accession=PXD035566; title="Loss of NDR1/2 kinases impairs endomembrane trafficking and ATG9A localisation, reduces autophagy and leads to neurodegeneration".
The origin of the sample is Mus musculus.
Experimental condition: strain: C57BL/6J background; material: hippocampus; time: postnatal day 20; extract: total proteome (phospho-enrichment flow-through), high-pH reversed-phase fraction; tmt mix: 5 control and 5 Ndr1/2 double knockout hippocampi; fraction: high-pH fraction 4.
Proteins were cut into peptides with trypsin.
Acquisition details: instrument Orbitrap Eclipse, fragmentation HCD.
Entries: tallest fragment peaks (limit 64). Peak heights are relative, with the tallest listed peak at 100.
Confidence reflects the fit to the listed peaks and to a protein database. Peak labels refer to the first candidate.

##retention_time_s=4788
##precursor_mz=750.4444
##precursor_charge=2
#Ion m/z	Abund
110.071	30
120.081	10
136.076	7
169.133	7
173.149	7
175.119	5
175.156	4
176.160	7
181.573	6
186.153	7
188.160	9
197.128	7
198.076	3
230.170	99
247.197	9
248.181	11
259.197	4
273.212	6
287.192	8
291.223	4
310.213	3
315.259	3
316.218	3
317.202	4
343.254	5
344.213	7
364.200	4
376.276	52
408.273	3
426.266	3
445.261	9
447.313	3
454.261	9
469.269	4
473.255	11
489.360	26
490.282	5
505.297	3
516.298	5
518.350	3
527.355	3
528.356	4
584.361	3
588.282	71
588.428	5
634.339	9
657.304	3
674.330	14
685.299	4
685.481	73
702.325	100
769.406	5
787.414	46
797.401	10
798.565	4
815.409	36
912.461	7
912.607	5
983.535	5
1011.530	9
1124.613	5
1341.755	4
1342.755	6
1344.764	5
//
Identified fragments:
  376.276 y1
  489.360 y2
  588.428 y3
  685.481 y4
  798.565 y5
  912.607 y6
  287.192 b1
  344.213 b2
  473.255 b3
  588.282 b4
  702.325 b5
  815.409 b6
  912.461 b7
  1011.530 b8
  1124.613 b9
  685.299 b5-17
  797.401 b6-18
  259.197 a1
  316.218 a2
  445.261 a3
  674.330 a5
  787.414 a6
  983.535 a8
  169.133 internal PV-28
  197.128 internal PV
  310.213 internal IPV
  230.170 tag ion
Ranking:
  [TMT6plex]-GGQ[Deamidated]DNIPVLK[TMT6plex] (confidence 0.99)
Modified residues: a TMT 6/10/11-plex tag on the N-terminus, deamidation on Q3 and a TMT 6/10/11-plex tag on K10
Chemical formula: C61[13C]8H116N14[15N]2O20
Error: -1.2 ppm
Bonds covered: 9 of 9
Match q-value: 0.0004
Source protein: Sodium/potassium-transporting ATPase subunit alpha-3 (Atp1a3, Q6PIC6)
Protein's organism: Mus musculus
Observed mass: 1498.874 Da
Residues whose order the peaks leave open: none